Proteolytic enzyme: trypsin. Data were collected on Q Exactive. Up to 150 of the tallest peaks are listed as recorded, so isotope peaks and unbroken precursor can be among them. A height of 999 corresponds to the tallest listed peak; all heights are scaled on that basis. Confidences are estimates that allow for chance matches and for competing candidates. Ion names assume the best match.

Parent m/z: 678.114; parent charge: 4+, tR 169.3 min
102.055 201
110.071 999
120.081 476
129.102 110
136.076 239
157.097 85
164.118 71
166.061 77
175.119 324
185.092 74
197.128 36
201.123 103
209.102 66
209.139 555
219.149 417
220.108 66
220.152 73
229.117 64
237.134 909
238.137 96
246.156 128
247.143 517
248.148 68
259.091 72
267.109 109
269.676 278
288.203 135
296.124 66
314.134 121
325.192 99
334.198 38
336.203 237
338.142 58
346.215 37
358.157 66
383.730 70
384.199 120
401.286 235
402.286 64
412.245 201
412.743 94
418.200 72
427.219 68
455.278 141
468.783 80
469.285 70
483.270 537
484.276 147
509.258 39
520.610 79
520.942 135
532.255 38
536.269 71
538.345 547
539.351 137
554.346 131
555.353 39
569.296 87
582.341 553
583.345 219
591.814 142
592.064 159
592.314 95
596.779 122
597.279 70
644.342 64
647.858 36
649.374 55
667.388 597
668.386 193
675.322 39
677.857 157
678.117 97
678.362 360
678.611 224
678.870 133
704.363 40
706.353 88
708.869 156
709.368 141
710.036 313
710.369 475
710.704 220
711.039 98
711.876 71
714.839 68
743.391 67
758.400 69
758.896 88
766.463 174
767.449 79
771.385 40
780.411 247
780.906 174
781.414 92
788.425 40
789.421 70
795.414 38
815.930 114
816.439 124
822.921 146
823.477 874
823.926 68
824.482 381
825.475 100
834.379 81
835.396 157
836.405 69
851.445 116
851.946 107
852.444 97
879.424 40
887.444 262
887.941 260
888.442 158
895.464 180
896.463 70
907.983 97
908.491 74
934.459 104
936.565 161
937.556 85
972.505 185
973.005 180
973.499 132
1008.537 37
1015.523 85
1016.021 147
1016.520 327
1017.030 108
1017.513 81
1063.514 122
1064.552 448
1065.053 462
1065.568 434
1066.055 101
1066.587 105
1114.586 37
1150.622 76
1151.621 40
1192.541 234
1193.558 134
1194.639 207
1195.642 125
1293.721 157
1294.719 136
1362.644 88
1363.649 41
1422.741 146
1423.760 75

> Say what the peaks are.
[(175.119, "y1"), (288.203, "y2"), (401.286, "y3"), (538.345, "y4"), (269.676, "y4²⁺"), (667.388, "y5"), (334.198, "y5²⁺"), (766.463, "y6"), (383.730, "y6²⁺"), (823.477, "y7"), (412.245, "y7²⁺"), (936.565, "y8"), (468.783, "y8²⁺"), (1194.639, "y10"), (1293.721, "y11"), (1422.741, "y12"), (711.876, "y12²⁺"), (780.411, "y13²⁺"), (520.610, "y13³⁺"), (815.930, "y14²⁺"), (851.445, "y15²⁺"), (907.983, "y16²⁺"), (1016.021, "y18²⁺"), (1064.552, "y19²⁺"), (710.036, "y19³⁺"), (591.814, "y21⁴⁺"), (247.143, "b2"), (346.215, "b3"), (483.270, "b4"), (582.341, "b5"), (895.464, "b8"), (1008.537, "b9"), (1150.622, "b11"), (644.342, "b12²⁺"), (708.869, "b13²⁺"), (758.400, "b14²⁺"), (822.921, "b15²⁺"), (887.444, "b16²⁺"), (972.505, "b18²⁺"), (649.374, "y5-H2O"), (325.192, "y5-H2O²⁺"), (219.149, "a2"), (455.278, "a4"), (554.346, "a5"), (678.117, "precursor⁴⁺"), (129.102, "internal GV-CO"), (157.097, "internal GV"), (185.092, "internal PS"), (197.128, "internal VP"), (201.123, "internal EV-CO"), (209.102, "internal AH"), (209.139, "internal VH-CO"), (229.117, "internal EV"), (237.134, "internal VH"), (259.091, "internal EE"), (267.109, "internal HE"), (296.124, "internal PSE-H2O"), (314.134, "internal PSE"), (336.203, "internal VHV"), (358.157, "internal EVE"), (427.219, "internal PSEI"), (569.296, "internal PSEIAA"), (102.055, "E immonium"), (110.071, "H immonium"), (120.081, "F immonium"), (220.152, "a2+i"), (238.137, "internal VH+i"), (248.148, "b2+i"), (402.286, "y3+i"), (469.285, "y8²⁺+i"), (484.276, "b4+i"), (520.942, "y13³⁺+i"), (539.351, "y4+i"), (555.353, "a5+i"), (583.345, "b5+i"), (592.064, "y21⁴⁺+i"), (592.314, "y21⁴⁺+2i"), (668.386, "y5+i"), (709.368, "b13²⁺+i"), (710.369, "y19³⁺+i"), (710.704, "y19³⁺+2i"), (711.039, "y19³⁺+3i"), (758.896, "b14²⁺+i"), (780.906, "y13²⁺+i"), (781.414, "y13²⁺+2i"), (816.439, "y14²⁺+i"), (824.482, "y7+i"), (851.946, "y15²⁺+i"), (852.444, "y15²⁺+2i"), (887.941, "b16²⁺+i"), (888.442, "b16²⁺+2i"), (896.463, "b8+i"), (908.491, "y16²⁺+i"), (973.005, "b18²⁺+i"), (973.499, "b18²⁺+2i"), (1016.520, "y18²⁺+i"), (1017.030, "y18²⁺+2i"), (1065.053, "y19²⁺+i"), (1151.621, "b11+i"), (1195.642, "y10+i"), (1294.719, "y11+i")]

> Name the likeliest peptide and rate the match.
VFVHVPSEIAAHEVEEIGVEHLLR 0.99